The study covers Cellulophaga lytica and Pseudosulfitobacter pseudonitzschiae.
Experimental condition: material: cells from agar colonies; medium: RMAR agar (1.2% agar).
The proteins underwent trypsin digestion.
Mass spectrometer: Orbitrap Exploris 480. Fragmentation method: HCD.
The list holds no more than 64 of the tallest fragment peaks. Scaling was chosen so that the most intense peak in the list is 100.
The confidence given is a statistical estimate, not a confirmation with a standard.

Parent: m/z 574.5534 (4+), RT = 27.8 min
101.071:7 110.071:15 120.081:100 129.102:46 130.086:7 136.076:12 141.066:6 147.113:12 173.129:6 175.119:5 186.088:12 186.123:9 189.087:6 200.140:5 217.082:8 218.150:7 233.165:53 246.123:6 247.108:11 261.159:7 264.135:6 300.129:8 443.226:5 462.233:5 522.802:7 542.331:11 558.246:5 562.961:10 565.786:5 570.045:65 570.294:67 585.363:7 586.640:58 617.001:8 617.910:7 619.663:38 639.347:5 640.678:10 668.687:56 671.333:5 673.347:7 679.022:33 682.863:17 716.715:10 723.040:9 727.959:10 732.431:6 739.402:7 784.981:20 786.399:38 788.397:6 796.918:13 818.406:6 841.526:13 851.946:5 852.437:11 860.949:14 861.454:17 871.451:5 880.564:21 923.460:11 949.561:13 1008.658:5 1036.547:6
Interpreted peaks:
- 147.113: y1
- 218.150: y2
- 786.399: y7
- 923.460: y8
- 462.233: y8++
- 1036.547: y9
- 639.347: y11++
- 682.863: y12++
- 739.402: y13++
- 796.918: y14++
- 617.001: y16+++
- 640.678: y17+++
- 679.022: y18+++
- 716.715: y19+++
- 261.159: b2
- 818.406: b7
- 860.949: b15++
- 129.102: y1-H2O
- 130.086: y1-NH3
- 200.140: y2-H2O
- 671.333: y6-H2O
- 851.946: b15-H2O++
- 852.437: b15-NH3++
- 233.165: a2
- 570.294: precursor-NH3++++
- 443.226: internal DAKQ
- 101.071: imm Q
- 110.071: imm H
- 120.081: imm F
- 861.454: b15++ iso1
Call: FIDAKQDLSIQLHPNDELAK
Match probability: 0.90
Also possible: none
PTMs: none; Calculated monoisotopic mass: 2294.1907 Da; Error: -2.7 ppm; Share of listed intensity explained: 54%; Cleavages seen: 14 of 19; Species: Cellulophaga lytica; Observed mass: 2294.184 Da
Probably mixed in: ANNVSEINGYIIKPIKPGQLK, charge 4, m/z 574.83; its peaks: b2 186.088, b3 300.129, y5 542.331, y8 880.564, y9 1008.658